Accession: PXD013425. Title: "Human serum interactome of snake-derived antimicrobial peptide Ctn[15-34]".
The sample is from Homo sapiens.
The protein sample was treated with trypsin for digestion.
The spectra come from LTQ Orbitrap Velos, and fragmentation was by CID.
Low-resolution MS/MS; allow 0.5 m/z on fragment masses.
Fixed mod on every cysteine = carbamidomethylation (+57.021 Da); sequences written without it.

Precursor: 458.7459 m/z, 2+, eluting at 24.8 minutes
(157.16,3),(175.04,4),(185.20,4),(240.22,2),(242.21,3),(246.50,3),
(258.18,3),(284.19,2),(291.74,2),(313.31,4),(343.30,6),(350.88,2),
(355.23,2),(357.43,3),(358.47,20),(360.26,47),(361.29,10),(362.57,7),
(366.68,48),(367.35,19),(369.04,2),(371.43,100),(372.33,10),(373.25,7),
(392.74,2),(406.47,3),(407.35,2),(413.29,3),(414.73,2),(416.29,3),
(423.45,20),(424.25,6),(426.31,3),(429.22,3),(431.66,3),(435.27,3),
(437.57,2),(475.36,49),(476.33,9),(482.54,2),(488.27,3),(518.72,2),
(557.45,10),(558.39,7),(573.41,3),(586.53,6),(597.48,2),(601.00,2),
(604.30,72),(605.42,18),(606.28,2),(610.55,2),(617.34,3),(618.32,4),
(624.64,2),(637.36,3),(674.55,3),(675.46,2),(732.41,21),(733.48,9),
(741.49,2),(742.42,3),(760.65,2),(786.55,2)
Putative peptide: ELDAKQGR
Chance of being right: 0.50
Other possibilities: none of these (0.50)
Explained peaks:
- y3, 360.26
- b3, 358.47
- b5, 557.45
- y3 isotope, 361.29
- y1-H2O, 157.16
- b4, 429.22
- b7, 742.42
- y4, 488.27
- y6, 674.55